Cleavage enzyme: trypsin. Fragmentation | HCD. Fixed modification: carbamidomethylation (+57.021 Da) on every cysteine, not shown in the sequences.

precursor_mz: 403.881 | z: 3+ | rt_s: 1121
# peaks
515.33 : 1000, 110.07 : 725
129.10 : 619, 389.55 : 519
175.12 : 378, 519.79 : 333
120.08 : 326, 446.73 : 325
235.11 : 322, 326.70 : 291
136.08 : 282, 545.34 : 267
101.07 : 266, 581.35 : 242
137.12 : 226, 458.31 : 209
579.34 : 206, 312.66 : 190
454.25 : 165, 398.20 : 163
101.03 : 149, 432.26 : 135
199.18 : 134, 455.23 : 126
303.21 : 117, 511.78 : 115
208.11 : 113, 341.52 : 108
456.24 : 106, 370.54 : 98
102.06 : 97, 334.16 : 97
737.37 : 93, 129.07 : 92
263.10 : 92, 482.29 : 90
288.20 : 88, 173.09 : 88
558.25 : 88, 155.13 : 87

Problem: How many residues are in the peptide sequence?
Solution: Its length is 11 residues.

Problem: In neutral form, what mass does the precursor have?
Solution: 1208.621 Da, i.e. (m/z − 1.00728) × 3.

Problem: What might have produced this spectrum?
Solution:
  [+43.0058]-GAKEEHGGLIR (99%)

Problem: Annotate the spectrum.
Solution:
mz,ion
515.33,y5+
110.07,immonium H
175.12,y1+
519.79,y9++
446.73,y8-H2O++
326.70,y6++
458.31,y4+
398.20,prec-NH3+++
101.03,b1+
370.54,y10+++
102.06,immonium E
288.20,y2+
558.25,b5+